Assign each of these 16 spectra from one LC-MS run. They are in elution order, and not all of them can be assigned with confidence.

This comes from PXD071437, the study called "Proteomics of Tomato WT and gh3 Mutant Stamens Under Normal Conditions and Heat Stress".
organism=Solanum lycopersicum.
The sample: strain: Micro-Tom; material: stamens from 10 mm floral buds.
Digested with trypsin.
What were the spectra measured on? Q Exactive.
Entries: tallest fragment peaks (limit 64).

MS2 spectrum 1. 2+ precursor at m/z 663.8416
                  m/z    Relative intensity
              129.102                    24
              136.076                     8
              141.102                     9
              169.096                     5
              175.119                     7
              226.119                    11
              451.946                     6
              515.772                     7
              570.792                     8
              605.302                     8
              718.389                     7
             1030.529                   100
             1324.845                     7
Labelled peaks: 141.102 is a2, 169.096 is b2, 175.119 is y1, 226.119 is int PQ, 515.772 is y9^2, 570.792 is y10-H2O^2, 605.302 is y5, 718.389 is y6, 1030.529 is y9
Ranking:
1. APQPTNLNSTQR (very likely)
Calculated mass: 1325.6688 Da; Precursor neutral mass: 1325.669 Da

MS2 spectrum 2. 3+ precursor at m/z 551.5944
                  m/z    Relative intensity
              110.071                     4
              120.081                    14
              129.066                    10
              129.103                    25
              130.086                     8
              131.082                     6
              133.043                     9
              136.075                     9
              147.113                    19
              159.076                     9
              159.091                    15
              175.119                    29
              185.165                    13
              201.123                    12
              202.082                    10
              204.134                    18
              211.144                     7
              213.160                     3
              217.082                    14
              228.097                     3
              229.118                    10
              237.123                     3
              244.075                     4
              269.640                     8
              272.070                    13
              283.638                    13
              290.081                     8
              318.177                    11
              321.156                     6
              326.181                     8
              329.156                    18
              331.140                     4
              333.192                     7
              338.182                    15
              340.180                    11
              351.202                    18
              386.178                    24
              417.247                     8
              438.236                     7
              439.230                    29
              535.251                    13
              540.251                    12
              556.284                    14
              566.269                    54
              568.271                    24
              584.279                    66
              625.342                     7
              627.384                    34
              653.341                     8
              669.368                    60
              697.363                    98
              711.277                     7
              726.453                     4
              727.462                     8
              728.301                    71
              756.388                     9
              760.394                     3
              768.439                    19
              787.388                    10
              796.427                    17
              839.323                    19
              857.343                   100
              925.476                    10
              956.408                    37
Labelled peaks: 133.043 is immonium C(cam), 136.075 is immonium Y, 175.119 is y1, 185.165 is int LV-CO, 201.123 is int VE-CO, 213.160 is int LV, 229.118 is int VE, 272.070 is int EC[Carbamidomethyl]-H2O, 283.638 is b6-H2O^2, 290.081 is int EC[Carbamidomethyl], 321.156 is y2-NH3, 329.156 is b3, 338.182 is y2, 340.180 is b7-H2O^2, 386.178 is b4, 439.230 is y3, 535.251 is y8^2, 556.284 is a6, 566.269 is b6-H2O, 568.271 is y4, 584.279 is b6, 669.368 is a7, 697.363 is b7, 711.277 is y5-NH3, 728.301 is y5, 768.439 is a8, 796.427 is b8, 839.323 is y6-H2O, 857.343 is y6, 925.476 is b9, 956.408 is y7
Ranking:
1. RGDGPTLVEC[Carbamidomethyl]ETYR (near certain)
Calculated mass: 1651.7624 Da; Precursor neutral mass: 1651.761 Da

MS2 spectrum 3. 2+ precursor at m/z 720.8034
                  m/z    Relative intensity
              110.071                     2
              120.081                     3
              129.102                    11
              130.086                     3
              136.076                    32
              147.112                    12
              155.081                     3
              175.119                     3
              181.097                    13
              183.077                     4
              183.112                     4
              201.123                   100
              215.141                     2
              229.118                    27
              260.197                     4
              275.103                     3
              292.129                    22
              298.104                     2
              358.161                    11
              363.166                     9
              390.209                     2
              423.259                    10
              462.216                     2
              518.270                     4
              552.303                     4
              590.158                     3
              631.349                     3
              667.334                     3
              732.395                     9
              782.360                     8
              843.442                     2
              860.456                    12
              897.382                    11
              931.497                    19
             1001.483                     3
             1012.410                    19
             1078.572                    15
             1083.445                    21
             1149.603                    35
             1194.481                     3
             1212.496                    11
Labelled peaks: 129.102 is y1-H2O, 130.086 is y1-NH3, 136.076 is immonium Y, 147.112 is y1, 201.123 is a2, 229.118 is b2, 260.197 is y2, 358.161 is b3, 423.259 is y3, 552.303 is y4, 667.334 is y5, 782.360 is y6, 897.382 is y7, 1012.410 is y8, 1083.445 is y9, 1194.481 is y10-H2O, 1212.496 is y10
Ranking:
1. DLEADDDDEYLK (near certain)
Calculated mass: 1439.5940 Da; Precursor neutral mass: 1439.592 Da
Apparently also in the isolation window: YQAFAQTLQQSR [z=2] - 175.119 is y1, 292.129 is b2, 363.166 is b3, 390.209 is y3, 518.270 is y4, 631.349 is y5, 732.395 is y6, 860.456 is y7, 931.497 is y8, 1149.603 is y10

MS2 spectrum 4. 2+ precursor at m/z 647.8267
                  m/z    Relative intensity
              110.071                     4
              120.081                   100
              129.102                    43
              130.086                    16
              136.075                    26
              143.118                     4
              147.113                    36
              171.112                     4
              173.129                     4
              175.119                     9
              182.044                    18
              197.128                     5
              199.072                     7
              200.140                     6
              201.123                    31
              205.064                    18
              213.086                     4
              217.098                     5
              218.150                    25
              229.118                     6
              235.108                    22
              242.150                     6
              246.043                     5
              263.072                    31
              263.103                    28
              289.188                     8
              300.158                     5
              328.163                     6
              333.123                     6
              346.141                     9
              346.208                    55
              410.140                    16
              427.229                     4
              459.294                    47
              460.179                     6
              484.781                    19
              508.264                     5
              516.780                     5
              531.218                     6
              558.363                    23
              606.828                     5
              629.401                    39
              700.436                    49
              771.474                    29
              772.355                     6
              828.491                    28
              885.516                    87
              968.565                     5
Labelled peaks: 120.081 is immonium F, 129.102 is y1-H2O, 130.086 is y1-NH3, 143.118 is int AV-CO, 147.113 is y1, 171.112 is int AV, 200.140 is y2-H2O, 201.123 is y2-NH3, 205.064 is int M[Oxidation]G, 218.150 is y2, 235.108 is a2, 242.150 is int AAV, 263.072 is int DM[Oxidation], 263.103 is b2, 289.188 is y3, 333.123 is int M[Oxidation]GGA, 346.141 is b3-CH4SO, 346.208 is y4, 410.140 is b3, 459.294 is y5, 484.781 is y12-CH4SO^2, 508.264 is y12-NH3^2, 516.780 is y12^2, 531.218 is b6-CH4SO, 558.363 is y6, 629.401 is y7, 700.436 is y8, 771.474 is y9, 828.491 is y10, 885.516 is y11
Ranking:
1. FDM[Oxidation]GGAAAVLGAAK (near certain)
Calculated mass: 1293.6387 Da; Precursor neutral mass: 1293.639 Da

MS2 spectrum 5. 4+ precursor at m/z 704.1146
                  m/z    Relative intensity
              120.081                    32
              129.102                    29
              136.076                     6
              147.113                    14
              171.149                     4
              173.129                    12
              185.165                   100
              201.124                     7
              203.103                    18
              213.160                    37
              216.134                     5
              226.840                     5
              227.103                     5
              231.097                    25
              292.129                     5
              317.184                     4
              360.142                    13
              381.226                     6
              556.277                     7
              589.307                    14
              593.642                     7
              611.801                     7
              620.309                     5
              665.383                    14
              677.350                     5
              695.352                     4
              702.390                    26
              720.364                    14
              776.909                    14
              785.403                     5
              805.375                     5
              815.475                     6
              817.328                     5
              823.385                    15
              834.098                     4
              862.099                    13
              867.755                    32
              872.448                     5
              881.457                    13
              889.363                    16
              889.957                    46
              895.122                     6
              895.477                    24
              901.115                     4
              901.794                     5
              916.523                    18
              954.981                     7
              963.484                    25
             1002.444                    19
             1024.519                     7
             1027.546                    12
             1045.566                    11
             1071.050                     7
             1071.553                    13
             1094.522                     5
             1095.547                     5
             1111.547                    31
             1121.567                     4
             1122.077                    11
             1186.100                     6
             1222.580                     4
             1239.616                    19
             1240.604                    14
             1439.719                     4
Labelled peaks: 120.081 is immonium F, 129.102 is y1-H2O, 147.113 is y1, 173.129 is int VT-CO, 185.165 is a2, 201.124 is int VT, 203.103 is int TE-CO, 213.160 is b2, 216.134 is int SK, 227.103 is int PE, 231.097 is int TE, 317.184 is int TSK, 360.142 is int TEE, 381.226 is y3, 556.277 is y9^2, 593.642 is y15^3, 611.801 is y10-NH3^2, 620.309 is y10^2, 665.383 is y5, 720.364 is y12^2, 776.909 is y13^2, 834.098 is y21^3, 867.755 is y22^3, 881.457 is y15-NH3^2, 889.957 is y15^2, 895.477 is y7, 954.981 is y16-NH3^2, 963.484 is y16^2, 1024.519 is y8, 1027.546 is y17^2, 1071.050 is y18^2, 1071.553 is y18^2 13C, 1094.522 is y9-NH3, 1111.547 is y9, 1121.567 is y19^2, 1122.077 is y19^2 13C, 1186.100 is y20^2, 1222.580 is y10-NH3, 1239.616 is y10, 1439.719 is y12
Ranking:
1. IVTEETSKFPELSLQSETEQRPHK (near certain)
Calculated mass: 2812.4243 Da; Precursor neutral mass: 2812.429 Da

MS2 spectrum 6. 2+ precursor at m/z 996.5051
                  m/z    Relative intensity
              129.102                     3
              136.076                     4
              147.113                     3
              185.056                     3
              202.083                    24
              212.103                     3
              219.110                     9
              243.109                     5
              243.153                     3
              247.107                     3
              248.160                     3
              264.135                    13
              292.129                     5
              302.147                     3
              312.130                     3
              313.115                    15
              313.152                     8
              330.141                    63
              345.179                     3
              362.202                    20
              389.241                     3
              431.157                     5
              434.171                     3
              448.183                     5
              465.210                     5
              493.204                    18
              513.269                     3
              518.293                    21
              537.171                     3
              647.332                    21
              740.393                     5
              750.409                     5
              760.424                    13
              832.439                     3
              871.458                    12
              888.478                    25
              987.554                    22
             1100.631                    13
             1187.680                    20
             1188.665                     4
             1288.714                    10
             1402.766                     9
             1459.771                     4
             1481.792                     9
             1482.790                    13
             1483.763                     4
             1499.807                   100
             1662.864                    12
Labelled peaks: 129.102 is y1-H2O, 136.076 is immonium Y, 147.113 is y1, 185.056 is b2-NH3, 202.083 is b2, 212.103 is int PN, 243.109 is int NQ, 248.160 is y2, 264.135 is int QY-CO, 292.129 is int QY, 302.147 is a3, 312.130 is b3-H2O, 313.115 is b3-NH3, 313.152 is int PNT, 330.141 is b3, 345.179 is y3-NH3, 362.202 is y3, 465.210 is a4, 493.204 is b4, 513.269 is int PNTSL, 518.293 is y5, 647.332 is y6, 750.409 is y14^2, 760.424 is y7, 871.458 is y8-NH3, 888.478 is y8, 987.554 is y9, 1100.631 is y10, 1187.680 is y11, 1288.714 is y12, 1402.766 is y13, 1481.792 is y14-H2O, 1482.790 is y14-NH3, 1499.807 is y14, 1662.864 is y15
Ranking:
1. SNQYPNTSLVQIEGVNTK (near certain)
Calculated mass: 1990.9960 Da; Precursor neutral mass: 1990.996 Da

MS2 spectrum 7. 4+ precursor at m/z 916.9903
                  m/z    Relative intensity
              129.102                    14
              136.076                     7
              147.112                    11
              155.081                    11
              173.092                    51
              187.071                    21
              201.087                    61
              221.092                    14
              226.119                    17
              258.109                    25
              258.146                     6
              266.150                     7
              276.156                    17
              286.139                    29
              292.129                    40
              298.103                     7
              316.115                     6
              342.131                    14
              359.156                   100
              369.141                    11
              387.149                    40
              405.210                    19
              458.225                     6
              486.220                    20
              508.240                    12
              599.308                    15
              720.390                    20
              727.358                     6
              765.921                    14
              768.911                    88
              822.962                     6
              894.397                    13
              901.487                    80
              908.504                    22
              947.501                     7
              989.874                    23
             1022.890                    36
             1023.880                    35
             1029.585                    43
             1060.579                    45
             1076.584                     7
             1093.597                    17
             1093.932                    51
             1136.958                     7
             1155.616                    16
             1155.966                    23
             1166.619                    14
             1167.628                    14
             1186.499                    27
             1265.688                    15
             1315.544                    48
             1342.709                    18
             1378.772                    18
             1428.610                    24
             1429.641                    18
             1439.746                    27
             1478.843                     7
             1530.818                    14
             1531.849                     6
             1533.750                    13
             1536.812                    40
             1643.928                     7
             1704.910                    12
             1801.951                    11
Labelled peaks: 129.102 is y1-H2O, 147.112 is y1, 155.081 is int GP, 173.092 is a2, 187.071 is int EG, 201.087 is b2, 258.109 is b3, 258.146 is y2-H2O, 266.150 is int PPA, 276.156 is y2, 286.139 is int GEV, 298.103 is int EGE-H2O, 316.115 is int EGE, 359.156 is a4, 369.141 is b4-H2O, 387.149 is b4, 458.225 is a5, 486.220 is b5, 508.240 is int PPPTD, 599.308 is b6, 720.390 is y13^2, 768.911 is y14^2, 901.487 is y17^2, 908.504 is y26^3, 989.874 is y28^3, 1022.890 is y29^3, 1029.585 is y9, 1060.579 is y30^3, 1093.597 is y31^3, 1093.932 is y31^3 13C, 1155.616 is y33^3, 1342.709 is y12, 1439.746 is y13, 1536.812 is y14, 1704.910 is y16, 1801.951 is y17
Ranking:
1. AEGEVIVEDVRPSIGPSKPPAPPPTDPVTLTIEEK (very likely)
Calculated mass: 3663.9247 Da; Precursor neutral mass: 3663.932 Da
Apparently also in the isolation window: GYALIEYENFEEAER [z=2] - 221.092 is b2, 292.129 is b3, 405.210 is b4, 894.397 is y7, 1186.499 is y9, 1315.544 is y10

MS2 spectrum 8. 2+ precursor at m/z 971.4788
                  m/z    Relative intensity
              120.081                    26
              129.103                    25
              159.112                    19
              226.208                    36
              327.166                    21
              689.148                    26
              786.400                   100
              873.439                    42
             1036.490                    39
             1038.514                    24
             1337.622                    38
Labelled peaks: 120.081 is immonium F, 129.103 is y1-H2O, 159.112 is a2, 327.166 is b4-H2O, 786.400 is y8, 873.439 is y9, 1036.490 is y10, 1337.622 is y13
Ranking:
1. SVTGFLSDVYSPAADEVGK (toss-up)
Precursor neutral mass: 1940.943 Da

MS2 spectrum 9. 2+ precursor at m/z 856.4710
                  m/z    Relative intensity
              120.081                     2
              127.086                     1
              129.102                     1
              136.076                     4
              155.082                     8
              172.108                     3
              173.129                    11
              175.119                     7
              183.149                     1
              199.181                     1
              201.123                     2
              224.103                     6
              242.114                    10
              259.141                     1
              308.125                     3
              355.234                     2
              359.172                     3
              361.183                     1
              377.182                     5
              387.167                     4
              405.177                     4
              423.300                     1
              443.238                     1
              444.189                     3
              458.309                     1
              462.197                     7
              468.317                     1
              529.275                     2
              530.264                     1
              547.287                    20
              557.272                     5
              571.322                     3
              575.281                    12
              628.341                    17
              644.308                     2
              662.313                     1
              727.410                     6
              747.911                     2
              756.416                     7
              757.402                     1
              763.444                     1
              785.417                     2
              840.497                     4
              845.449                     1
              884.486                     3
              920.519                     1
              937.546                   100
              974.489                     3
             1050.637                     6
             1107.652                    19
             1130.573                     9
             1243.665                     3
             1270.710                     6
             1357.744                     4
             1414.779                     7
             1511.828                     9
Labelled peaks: 127.086 is int PG-CO, 136.076 is immonium Y, 155.082 is int PG, 173.129 is a2, 175.119 is y1, 201.123 is b2, 224.103 is int PGS-H2O, 242.114 is int PGS, 308.125 is int GSY, 361.183 is y3, 405.177 is int PGSY, 423.300 is int LPLV, 462.197 is int PGSYG, 571.322 is y5, 575.281 is int PGSYGL, 628.341 is y6, 644.308 is b7-H2O, 662.313 is b7, 727.410 is y7, 747.911 is y15-NH3^2, 756.416 is y15^2, 840.497 is y8, 920.519 is y9-NH3, 937.546 is y9, 1050.637 is y10, 1107.652 is y11, 1270.710 is y12, 1357.744 is y13, 1414.779 is y14, 1511.828 is y15
Ranking:
1. SIPGSYGLPLVGPIADR (near certain)
Calculated mass: 1710.9305 Da; Precursor neutral mass: 1710.927 Da
Apparently also in the isolation window: LLAGLLGVESGQDAVIR [z=2] - 355.234 is b4, 458.309 is y4, 468.317 is b5, 845.449 is y8, 974.489 is y9, 1130.573 is y11, 1243.665 is y12

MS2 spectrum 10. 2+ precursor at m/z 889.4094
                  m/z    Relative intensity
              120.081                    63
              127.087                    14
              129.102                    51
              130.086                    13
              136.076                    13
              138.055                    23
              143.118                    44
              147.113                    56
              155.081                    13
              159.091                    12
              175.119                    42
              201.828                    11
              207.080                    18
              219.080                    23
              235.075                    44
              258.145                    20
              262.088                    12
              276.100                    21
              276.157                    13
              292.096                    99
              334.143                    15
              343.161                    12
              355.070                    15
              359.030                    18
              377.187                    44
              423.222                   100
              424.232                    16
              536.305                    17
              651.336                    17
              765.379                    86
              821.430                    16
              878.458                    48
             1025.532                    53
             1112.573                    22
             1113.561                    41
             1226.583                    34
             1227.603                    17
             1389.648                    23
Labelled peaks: 120.081 is immonium F, 129.102 is y1-H2O, 130.086 is y1-NH3, 147.113 is y1, 207.080 is a2, 235.075 is b2, 258.145 is y2-H2O, 276.157 is y2, 292.096 is b3, 343.161 is int IND, 423.222 is y3, 536.305 is y4, 651.336 is y5, 765.379 is y6, 878.458 is y7, 1025.532 is y8, 1112.573 is y9
Ranking:
1. SM[Oxidation]GIM[Oxidation]NSFINDIFEK (near certain)
Calculated mass: 1776.8063 Da; Precursor neutral mass: 1776.804 Da

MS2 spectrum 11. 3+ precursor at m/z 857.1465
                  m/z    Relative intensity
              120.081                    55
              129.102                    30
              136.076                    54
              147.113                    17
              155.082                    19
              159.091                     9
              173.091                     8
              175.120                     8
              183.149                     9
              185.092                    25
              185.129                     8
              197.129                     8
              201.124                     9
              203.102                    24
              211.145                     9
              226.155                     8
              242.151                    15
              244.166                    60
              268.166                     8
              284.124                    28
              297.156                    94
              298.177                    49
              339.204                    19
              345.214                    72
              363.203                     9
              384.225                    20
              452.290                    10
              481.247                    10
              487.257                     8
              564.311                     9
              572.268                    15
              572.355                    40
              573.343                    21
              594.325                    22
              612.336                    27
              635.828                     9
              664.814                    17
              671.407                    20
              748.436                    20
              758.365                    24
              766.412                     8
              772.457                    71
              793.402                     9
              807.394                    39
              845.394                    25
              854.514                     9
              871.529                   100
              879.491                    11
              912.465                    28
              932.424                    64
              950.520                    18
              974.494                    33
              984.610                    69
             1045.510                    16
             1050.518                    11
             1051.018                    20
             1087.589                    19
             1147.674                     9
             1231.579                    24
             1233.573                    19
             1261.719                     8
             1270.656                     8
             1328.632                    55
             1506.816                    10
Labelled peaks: 129.102 is y1-H2O, 136.076 is immonium Y, 147.113 is y1, 155.082 is int PG, 183.149 is int LP-CO, 185.092 is b2-H2O, 185.129 is int IA, 201.124 is int LS, 203.102 is b2, 211.145 is int LP, 226.155 is y2-H2O, 242.151 is int GIA, 244.166 is y2, 268.166 is int PGI, 297.156 is int PAQ, 298.177 is b3-H2O, 339.204 is int PGIA, 345.214 is y3, 384.225 is y4-H2O, 452.290 is int PGIAL, 564.311 is int PAQPGI, 594.325 is b6-H2O, 612.336 is b6, 671.407 is y7, 766.412 is b8, 772.457 is y8, 871.529 is y9, 879.491 is b9, 984.610 is y10, 1147.674 is y11, 1261.719 is y12, 1506.816 is y15
Ranking:
1. TTLPAQPGIALSTGNYIVTVGIGTPK (near certain)
Calculated mass: 2568.4163 Da; Precursor neutral mass: 2568.418 Da

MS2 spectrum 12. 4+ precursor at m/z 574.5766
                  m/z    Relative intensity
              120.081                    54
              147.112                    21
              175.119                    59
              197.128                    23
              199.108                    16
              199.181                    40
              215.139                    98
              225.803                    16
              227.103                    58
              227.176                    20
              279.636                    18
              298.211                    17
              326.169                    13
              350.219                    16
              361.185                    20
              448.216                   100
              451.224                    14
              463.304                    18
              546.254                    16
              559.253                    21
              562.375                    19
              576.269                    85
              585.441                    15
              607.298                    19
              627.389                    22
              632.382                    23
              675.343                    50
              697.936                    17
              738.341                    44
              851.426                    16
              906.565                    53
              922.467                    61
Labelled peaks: 120.081 is immonium F, 175.119 is y1, 199.108 is int PE-CO, 227.103 is int PE, 279.636 is y5-H2O^2, 326.169 is int PEV, 350.219 is b3, 361.185 is y3, 448.216 is y4, 451.224 is y8^2, 463.304 is b4, 559.253 is y5-NH3, 562.375 is b5, 576.269 is y5, 632.382 is b11-H2O^2, 675.343 is y6, 697.936 is b12^2
Ranking:
1. VLHLVKPFLSFLPEVQSADR (very likely)
Calculated mass: 2294.2787 Da; Precursor neutral mass: 2294.277 Da

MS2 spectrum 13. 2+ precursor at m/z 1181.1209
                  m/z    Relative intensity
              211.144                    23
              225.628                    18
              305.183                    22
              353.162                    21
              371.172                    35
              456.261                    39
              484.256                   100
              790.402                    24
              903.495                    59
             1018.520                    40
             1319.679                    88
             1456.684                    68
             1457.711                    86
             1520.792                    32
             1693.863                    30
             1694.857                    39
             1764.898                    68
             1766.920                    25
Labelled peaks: 211.144 is b2, 305.183 is y3, 353.162 is int PSW-H2O, 371.172 is int PSW, 456.261 is a4, 484.256 is b4, 790.402 is y8, 903.495 is y9, 1018.520 is y10, 1319.679 is y13, 1693.863 is y17, 1694.857 is y17 13C, 1764.898 is y18
Ranking:
1. LPSWLASSSLSTLDLSNNGLTGK (very likely)
Calculated mass: 2360.2224 Da; Precursor neutral mass: 2360.227 Da

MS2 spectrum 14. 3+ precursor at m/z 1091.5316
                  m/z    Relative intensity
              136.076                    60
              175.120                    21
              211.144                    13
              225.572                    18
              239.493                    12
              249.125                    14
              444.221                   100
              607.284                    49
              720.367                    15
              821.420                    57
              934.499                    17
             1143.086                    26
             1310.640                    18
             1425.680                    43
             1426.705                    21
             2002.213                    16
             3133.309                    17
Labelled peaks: 136.076 is immonium Y, 175.120 is y1, 211.144 is int PL, 249.125 is b2, 444.221 is y4, 607.284 is y5, 720.367 is y6, 821.420 is y7, 934.499 is y8, 1143.086 is y21^2, 1310.640 is y11, 1425.680 is y12
Ranking:
1. FTYPGIDGHPPPGSTPLIDDFNLTLYPGDR (very likely)
Calculated mass: 3271.5826 Da; Precursor neutral mass: 3271.573 Da

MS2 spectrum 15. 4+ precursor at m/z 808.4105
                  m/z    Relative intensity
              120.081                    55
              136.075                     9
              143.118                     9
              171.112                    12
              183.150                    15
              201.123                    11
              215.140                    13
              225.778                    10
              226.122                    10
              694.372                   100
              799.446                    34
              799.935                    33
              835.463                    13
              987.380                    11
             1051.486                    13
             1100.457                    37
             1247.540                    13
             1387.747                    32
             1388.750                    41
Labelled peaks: 120.081 is immonium F, 215.140 is int IT, 694.372 is y12^2, 799.446 is y14^2, 987.380 is b9, 1100.457 is b10, 1247.540 is b11, 1387.747 is y12, 1388.750 is y12 13C
Ranking:
1. TNHEGEGFDLFITTAPIPDLNDKINVFGR (toss-up)
Precursor neutral mass: 3229.613 Da

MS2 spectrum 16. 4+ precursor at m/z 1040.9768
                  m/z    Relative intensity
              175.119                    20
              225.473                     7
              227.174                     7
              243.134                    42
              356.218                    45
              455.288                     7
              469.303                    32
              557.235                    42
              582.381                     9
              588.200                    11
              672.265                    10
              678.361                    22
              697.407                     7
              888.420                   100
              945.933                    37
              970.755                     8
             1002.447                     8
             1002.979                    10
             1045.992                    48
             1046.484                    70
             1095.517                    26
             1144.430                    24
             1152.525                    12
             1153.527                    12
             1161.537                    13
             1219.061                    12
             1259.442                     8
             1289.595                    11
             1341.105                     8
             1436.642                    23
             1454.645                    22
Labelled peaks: 175.119 is y1, 227.174 is int LL, 243.134 is b2, 356.218 is b3, 455.288 is int LLID, 469.303 is b4, 557.235 is int PGTWD, 582.381 is b5, 588.200 is int PMDED, 678.361 is y5, 697.407 is b6, 888.420 is y14^2, 945.933 is y15^2, 1045.992 is y17^2, 1095.517 is y18^2, 1152.525 is y9, 1153.527 is y9 13C, 1289.595 is y10, 1436.642 is y11, 1454.645 is y24^2
Ranking:
1. IELLIDPGTWDPMDEDMVSLDPIEFHSEEEPYKDR (very likely)
Calculated mass: 4159.8918 Da; Precursor neutral mass: 4159.878 Da